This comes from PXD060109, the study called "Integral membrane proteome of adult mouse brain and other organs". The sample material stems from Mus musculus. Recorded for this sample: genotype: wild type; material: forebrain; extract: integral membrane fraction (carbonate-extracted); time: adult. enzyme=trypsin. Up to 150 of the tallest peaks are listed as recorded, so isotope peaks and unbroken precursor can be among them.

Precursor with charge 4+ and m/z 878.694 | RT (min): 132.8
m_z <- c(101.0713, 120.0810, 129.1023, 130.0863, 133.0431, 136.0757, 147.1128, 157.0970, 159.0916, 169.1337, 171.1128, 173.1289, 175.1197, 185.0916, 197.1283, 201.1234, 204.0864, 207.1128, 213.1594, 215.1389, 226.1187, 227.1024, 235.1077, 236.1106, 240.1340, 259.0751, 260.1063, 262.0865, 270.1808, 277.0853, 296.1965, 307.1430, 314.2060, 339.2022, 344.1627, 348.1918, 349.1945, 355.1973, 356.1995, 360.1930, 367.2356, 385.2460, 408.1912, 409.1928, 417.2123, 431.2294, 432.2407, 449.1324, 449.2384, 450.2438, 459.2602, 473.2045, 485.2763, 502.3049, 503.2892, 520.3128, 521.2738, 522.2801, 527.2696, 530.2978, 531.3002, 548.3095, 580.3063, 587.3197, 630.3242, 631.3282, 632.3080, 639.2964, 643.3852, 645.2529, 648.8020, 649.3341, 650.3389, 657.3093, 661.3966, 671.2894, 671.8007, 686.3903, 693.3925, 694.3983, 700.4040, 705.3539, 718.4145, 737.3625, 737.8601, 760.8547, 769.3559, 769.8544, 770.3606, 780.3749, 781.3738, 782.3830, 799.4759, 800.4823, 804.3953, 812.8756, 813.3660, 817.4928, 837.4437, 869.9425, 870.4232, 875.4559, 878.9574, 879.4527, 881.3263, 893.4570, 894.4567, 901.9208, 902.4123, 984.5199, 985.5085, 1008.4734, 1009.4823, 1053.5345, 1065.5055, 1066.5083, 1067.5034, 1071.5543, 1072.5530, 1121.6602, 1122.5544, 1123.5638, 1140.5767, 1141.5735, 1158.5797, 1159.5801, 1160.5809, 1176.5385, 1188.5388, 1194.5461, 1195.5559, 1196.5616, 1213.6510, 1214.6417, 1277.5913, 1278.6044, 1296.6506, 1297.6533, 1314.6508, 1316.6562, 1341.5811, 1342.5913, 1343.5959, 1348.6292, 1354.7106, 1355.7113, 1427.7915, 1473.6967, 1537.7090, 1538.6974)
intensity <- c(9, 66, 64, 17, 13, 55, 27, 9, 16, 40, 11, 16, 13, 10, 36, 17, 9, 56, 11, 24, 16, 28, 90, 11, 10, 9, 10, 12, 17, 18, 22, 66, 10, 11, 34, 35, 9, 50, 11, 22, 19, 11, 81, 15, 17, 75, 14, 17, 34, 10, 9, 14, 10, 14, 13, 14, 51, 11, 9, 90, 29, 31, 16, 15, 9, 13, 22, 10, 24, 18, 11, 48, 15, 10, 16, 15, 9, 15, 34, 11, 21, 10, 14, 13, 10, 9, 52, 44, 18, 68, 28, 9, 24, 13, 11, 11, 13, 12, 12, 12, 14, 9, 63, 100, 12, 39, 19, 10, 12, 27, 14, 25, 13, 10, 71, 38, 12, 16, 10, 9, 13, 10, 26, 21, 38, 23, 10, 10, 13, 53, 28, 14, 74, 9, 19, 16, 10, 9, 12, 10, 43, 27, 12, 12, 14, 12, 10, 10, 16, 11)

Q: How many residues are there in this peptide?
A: The peptide is 32 residues long.

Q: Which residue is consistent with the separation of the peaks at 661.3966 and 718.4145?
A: The step is 57.0179; glycine (G) has residue mass 57.0215 and matches it.

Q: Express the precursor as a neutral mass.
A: 3510.747 Da, where the mass equals 4 times (m/z − 1.00728).

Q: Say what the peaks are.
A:
147.1128 → y1
307.1430 → y2
408.1912 → y3
521.2738 → y4
649.3341 → y5
780.3749 → y6
893.4570 → y7
1008.4734 → y8
1065.5055 → y9
1194.5461 → y10
1341.5811 → y11
671.2894 → y11++
1537.7090 → y13
769.3559 → y13++
812.8756 → y14++
235.1077 → b2
348.1918 → b3
449.2384 → b4
548.3095 → b5
661.3966 → b6
718.4145 → b7
129.1023 → y1-H2O
130.0863 → y1-NH3
631.3282 → y5-H2O
632.3080 → y5-NH3
875.4559 → y7-H2O
1176.5385 → y10-H2O
1277.5913 → y11-CH4SO
639.2964 → y11-CH4SO++
737.3625 → y13-CH4SO++
431.2294 → b4-H2O
530.2978 → b5-H2O
643.3852 → b6-H2O
700.4040 → b7-H2O
799.4759 → b8-H2O
207.1128 → a2
520.3128 → a5
157.0970 → internal-GV
169.1337 → internal-VP-CO
171.1128 → internal-LG
173.1289 → internal-TV-CO
185.0916 → internal-SP
197.1283 → internal-VP
201.1234 → internal-TV
213.1594 → internal-VL
215.1389 → internal-LT
226.1187 → internal-PQ
227.1024 → internal-PE
259.0751 → internal-M[Oxidation]E-H2O
260.1063 → internal-MQ
262.0865 → internal-TC[Carbamidomethyl]
270.1808 → internal-VLG
277.0853 → internal-M[Oxidation]E
296.1965 → internal-LTV-H2O
314.2060 → internal-LTV
339.2022 → internal-PQI
344.1627 → internal-PVM[Oxidation]
355.1973 → internal-PEK
367.2356 → internal-LGVP
449.1324 → internal-M[Oxidation]EGD
473.2045 → internal-PVM[Oxidation]E
580.3063 → internal-PEKPQ
630.3242 → internal-PQISGF
645.2529 → internal-PVM[Oxidation]EGD
693.3925 → internal-PEKPQI
101.0713 → immonium Q
120.0810 → immonium F
133.0431 → immonium C(cam)
136.0757 → immonium Y
236.1106 → b2 13C
349.1945 → b3 13C
356.1995 → internal-PEK 13C
409.1928 → y3 13C
450.2438 → b4 13C
522.2801 → y4 13C
531.3002 → b5-H2O 13C
650.3389 → y5 13C
694.3983 → internal-PEKPQI 13C
737.8601 → y13-CH4SO++ 13C
769.8544 → y13++ 13C
770.3606 → y13++ 13C2
781.3738 → y6 13C
782.3830 → y6 13C2
800.4823 → b8-H2O 13C
894.4567 → y7 13C
1009.4823 → y8 13C
1066.5083 → y9 13C
1067.5034 → y9 13C2
1195.5559 → y10 13C
1196.5616 → y10 13C2
1278.6044 → y11-CH4SO 13C
1342.5913 → y11 13C
1343.5959 → y11 13C2

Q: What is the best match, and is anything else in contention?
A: AYLTVLGVPEKPQISGFSSPVM[Oxidation]EGDLMQLTC[Carbamidomethyl]K
Reliability: high, 99%
Close rivals: none close

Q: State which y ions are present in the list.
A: y1, y2, y3, y4, y5, y6, y7, y8, y9, y10, y11, y13 and y14.

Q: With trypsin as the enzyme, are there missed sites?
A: The peptide contains none.

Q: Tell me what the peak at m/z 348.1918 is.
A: m/z 348.1918 is assigned as b3, that is, the first 3 residues (AYL), charge 1+.